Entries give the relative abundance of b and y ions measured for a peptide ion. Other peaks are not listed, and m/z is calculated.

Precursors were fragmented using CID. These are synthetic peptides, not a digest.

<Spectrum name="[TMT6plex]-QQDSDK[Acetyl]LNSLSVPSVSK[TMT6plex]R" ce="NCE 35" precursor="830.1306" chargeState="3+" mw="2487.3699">
<peak_mz>358.23 359.74 403.26 451.78 486.29 487.24 501.32 543.79 544.83 600.81 601.31 619.41 644.32 688.35 700.86 701.91 718.48 744.38 758.46 793.91 803.37 805.51 842.44 843.51 885.96 901.02 902.56 935.49 944.54 973.48 1001.63 1066.08 1086.56 1088.66 1157.64 1200.61 1201.75 1287.64 1288.78 1400.72 1402.82 1487.75 1586.82</peak_mz>
<RelativeIntensity>5 1 1 24 7 15 6 5 6 6 44 6 23 4 2 9 3 4 8 4 36 6 8 35 15 2 100 6 61 33 18 5 25 31 15 6 8 3 6 2 5 2 3</RelativeIntensity>
<annotation>"b1" "y4^2+" "y5^2+" "y6^2+" "b2" "b6^2+" "y7^2+" "b7^2+" "y8^2+" "b8^2+" "b3" "y3" "b9^2+" "b4" "b10^2+" "y11^2+" "y4" "b11^2+" "y12^2+" "b12^2+" "b5" "y5" "b13^2+" "y13^2+" "b14^2+" "y14^2+" "y6" "b15^2+" "y15^2+" "b6" "y7" "y17^2+" "b7" "y8" "b17^2+" "b8" "y9" "b9" "y10" "b10" "y11" "b11" "b12"</annotation>
</Spectrum>

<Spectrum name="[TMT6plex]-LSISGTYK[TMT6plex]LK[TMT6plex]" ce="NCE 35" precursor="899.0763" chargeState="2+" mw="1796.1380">
<peak_mz>343.25 376.28 430.29 489.36 543.37 555.87 584.38 627.89 630.40 654.90 684.44 687.42 711.44 727.95 788.47 846.62 951.53 1009.68 1110.73 1167.75 1254.78 1308.79 1367.87 1421.88 1454.90</peak_mz>
<RelativeIntensity>34 38 47 24 33 5 11 15 26 47 17 14 43 46 23 34 9 28 15 51 100 35 24 42 85</RelativeIntensity>
<annotation>"b1" "y1" "b2" "y2" "b3" "y5^2+" "y6^2+" "y7^2+" "b4" "b8^2+" "y8^2+" "b5" "b9^2+" "y9^2+" "b6" "y3" "b7" "y4" "y5" "y6" "y7" "b8" "y8" "b9" "y9"</annotation>
</Spectrum>

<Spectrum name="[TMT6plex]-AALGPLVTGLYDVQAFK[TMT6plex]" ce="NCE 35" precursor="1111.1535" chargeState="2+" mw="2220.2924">
<peak_mz>372.24 376.28 485.33 523.34 542.35 594.38 639.40 722.44 735.41 752.49 821.51 840.48 851.56 868.99 925.53 936.54 952.60 961.05 1009.62 1099.60 1122.71 1212.68 1269.70 1285.77 1370.75 1400.80 1469.82 1499.87 1582.90 1627.93 1679.96 1698.96 1736.98 1846.03 1850.06 1921.10</peak_mz>
<RelativeIntensity>29 20 45 26 43 24 7 26 2 48 75 4 69 3 1 25 31 1 17 20 15 13 50 15 100 51 20 17 4 9 37 12 48 11 15 9</RelativeIntensity>
<annotation>"b2" "y1" "b3" "y2" "b4" "y3" "b5" "y4" "y11^2+" "b6" "y5" "y13^2+" "b7" "y14^2+" "y15^2+" "y6" "b8" "y16^2+" "b9" "y7" "b10" "y8" "y9" "b11" "y10" "b12" "y11" "b13" "y12" "b14" "y13" "b15" "y14" "b16" "y15" "y16"</annotation>
</Spectrum>

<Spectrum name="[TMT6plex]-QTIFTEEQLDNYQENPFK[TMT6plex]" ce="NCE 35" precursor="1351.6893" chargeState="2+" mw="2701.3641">
<peak_mz>376.28 459.28 523.34 572.36 620.40 719.43 734.44 748.88 820.48 863.48 949.52 991.54 992.48 1078.56 1122.55 1154.60 1206.62 1268.65 1319.70 1383.67 1434.73 1496.76 1548.77 1624.82 1711.84 1753.86 1839.90 1882.90 1968.94 1983.95</peak_mz>
<RelativeIntensity>3 18 3 17 73 40 39 2 19 15 33 28 7 44 4 29 51 100 61 32 93 29 21 19 19 28 15 7 22 24</RelativeIntensity>
<annotation>"y1" "b2" "y2" "b3" "y3" "b4" "y4" "y10^2+" "b5" "y5" "b6" "y6" "y14^2+" "b7" "y16^2+" "y7" "b8" "y8" "b9" "y9" "b10" "y10" "b11" "y11" "b12" "y12" "b13" "y13" "b14" "y14"</annotation>
</Spectrum>